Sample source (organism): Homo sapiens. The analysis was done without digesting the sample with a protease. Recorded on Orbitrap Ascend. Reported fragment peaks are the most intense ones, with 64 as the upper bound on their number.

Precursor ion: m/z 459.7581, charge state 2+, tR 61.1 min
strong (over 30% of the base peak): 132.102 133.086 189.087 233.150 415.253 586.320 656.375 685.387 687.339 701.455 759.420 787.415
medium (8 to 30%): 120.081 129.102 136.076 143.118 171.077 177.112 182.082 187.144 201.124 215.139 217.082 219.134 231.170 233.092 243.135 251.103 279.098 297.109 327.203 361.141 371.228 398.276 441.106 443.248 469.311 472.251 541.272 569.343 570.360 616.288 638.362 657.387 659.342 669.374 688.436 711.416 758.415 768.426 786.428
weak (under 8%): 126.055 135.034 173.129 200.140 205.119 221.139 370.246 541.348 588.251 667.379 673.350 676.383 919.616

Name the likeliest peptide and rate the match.
LERAVSML - 98%

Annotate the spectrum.
132.102 y1, 676.383 y6, 243.135 b2, 569.343 b5, 656.375 b6, 787.415 b7, 638.362 b6-H2O, 215.139 a2, 541.348 a5, 759.420 a7